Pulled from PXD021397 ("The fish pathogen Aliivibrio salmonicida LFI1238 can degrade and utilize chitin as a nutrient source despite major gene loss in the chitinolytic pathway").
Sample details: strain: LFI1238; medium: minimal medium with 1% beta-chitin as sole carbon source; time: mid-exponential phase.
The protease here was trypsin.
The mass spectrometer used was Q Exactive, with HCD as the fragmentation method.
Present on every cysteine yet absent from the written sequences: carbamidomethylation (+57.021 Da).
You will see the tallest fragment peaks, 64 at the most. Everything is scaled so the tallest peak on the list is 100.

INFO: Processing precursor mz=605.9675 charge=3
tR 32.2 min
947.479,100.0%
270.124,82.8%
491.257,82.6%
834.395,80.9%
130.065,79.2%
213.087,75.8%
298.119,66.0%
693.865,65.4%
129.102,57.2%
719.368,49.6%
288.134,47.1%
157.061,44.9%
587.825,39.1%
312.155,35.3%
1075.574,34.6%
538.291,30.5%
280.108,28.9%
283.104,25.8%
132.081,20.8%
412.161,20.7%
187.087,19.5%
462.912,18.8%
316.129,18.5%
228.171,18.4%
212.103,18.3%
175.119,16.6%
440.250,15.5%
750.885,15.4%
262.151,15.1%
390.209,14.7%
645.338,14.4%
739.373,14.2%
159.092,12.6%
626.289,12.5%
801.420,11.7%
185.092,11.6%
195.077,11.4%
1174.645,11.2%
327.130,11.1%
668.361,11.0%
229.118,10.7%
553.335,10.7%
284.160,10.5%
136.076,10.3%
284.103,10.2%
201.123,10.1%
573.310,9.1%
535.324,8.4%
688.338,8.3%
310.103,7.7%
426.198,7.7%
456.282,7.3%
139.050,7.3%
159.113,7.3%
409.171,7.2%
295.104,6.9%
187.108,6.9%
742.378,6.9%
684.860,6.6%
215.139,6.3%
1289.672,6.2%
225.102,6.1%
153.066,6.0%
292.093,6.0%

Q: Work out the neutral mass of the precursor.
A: From (m/z − 1.00728) × 3 we get 1814.881 Da.

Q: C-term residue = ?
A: R (arginine).

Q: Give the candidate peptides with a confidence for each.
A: EWNPDVKLDLDTQSR (0.99)

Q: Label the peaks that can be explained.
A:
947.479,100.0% y8
270.124,82.8% n/a
491.257,82.6% y4
834.395,80.9% y7
130.065,79.2% n/a
213.087,75.8% PD internal
298.119,66.0% b2-H2O
693.865,65.4% y12²⁺
129.102,57.2% n/a
719.368,49.6% y6
288.134,47.1% a2
157.061,44.9% n/a
587.825,39.1% y10²⁺
312.155,35.3% PDV internal
1075.574,34.6% y9
538.291,30.5% y9²⁺
280.108,28.9% n/a
283.104,25.8% n/a
132.081,20.8% n/a
412.161,20.7% b3-H2O
187.087,19.5% n/a
462.912,18.8% y12³⁺
316.129,18.5% b2
228.171,18.4% VK internal
212.103,18.3% NP internal
175.119,16.6% y1
440.250,15.5% PDVK internal
750.885,15.4% y13²⁺
262.151,15.1% y2
390.209,14.7% y3
645.338,14.4% y11²⁺
739.373,14.2% n/a
159.092,12.6% imm W
626.289,12.5% n/a
801.420,11.7% n/a
185.092,11.6% PD-CO internal
195.077,11.4% n/a
1174.645,11.2% y10
327.130,11.1% NPD internal
668.361,11.0% PDVKLD internal
229.118,10.7% LD internal
553.335,10.7% PDVKL internal
284.160,10.5% n/a
136.076,10.3% n/a
284.103,10.2% n/a
201.123,10.1% LD-CO internal
573.310,9.1% n/a
535.324,8.4% n/a
688.338,8.3% n/a
310.103,7.7% n/a
426.198,7.7% NPDV internal
456.282,7.3% DVKL internal
139.050,7.3% n/a
159.113,7.3% n/a
409.171,7.2% n/a
295.104,6.9% n/a
187.108,6.9% n/a
742.378,6.9% y13-NH3²⁺
684.860,6.6% y12-H2O²⁺
215.139,6.3% n/a
1289.672,6.2% y11
225.102,6.1% n/a
153.066,6.0% n/a
292.093,6.0% n/a